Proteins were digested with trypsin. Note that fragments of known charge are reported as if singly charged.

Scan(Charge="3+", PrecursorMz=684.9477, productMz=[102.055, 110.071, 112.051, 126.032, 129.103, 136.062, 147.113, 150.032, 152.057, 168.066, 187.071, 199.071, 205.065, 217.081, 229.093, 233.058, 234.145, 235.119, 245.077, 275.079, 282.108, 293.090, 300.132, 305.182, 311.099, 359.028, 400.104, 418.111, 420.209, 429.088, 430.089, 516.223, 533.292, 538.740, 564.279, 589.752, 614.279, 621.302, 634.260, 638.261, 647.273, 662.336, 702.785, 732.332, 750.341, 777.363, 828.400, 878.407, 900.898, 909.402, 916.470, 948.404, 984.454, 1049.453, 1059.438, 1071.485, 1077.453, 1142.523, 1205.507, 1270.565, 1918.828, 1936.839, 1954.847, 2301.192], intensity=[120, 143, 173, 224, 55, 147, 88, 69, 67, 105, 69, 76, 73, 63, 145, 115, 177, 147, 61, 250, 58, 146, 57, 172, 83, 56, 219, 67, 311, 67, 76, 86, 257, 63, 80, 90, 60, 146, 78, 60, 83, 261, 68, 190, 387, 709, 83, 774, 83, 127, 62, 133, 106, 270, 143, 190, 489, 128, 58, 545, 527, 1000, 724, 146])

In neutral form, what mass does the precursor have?
2051.821 Da; that is (m/z − 1.00728) times 3.

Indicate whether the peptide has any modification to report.
Yes. To report: phosphorylation on S9.

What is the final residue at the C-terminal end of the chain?
Lysine, K.

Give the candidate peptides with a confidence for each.
  HPVTEGEES(ph)ETDEIDASK (0.99)

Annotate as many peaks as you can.
147.11 y1 | 234.15 y2 | 305.18 y3 | 420.21 y4 | 533.29 y5 | 662.34 y6 | 777.36 y7 | 878.41 y8 | 235.12 b2 | 564.28 b5 | 621.30 b6 | 750.34 b7 | 129.10 y1-18 | 538.74 y10-98(2+) | 1205.51 y11-98 | 909.40 y17-98(2+) | 732.33 b7-18 | 948.40 b9-98 | 1077.45 b10-98 | 589.75 b11-98(2+) | 187.07 int. EG | 199.07 int. TD-18 | 217.08 int. TD | 245.08 int. DE | 102.06 immonium E | 110.07 immonium H

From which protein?
non-specific serine/threonine protein kinase (A0A913YCT5), residues 14539 to 14556.

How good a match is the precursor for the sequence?
With a calculated m/z of 684.9476, the error comes to +0.2 ppm.

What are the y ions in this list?
y1, y2, y3, y4, y5, y6, y7 and y8.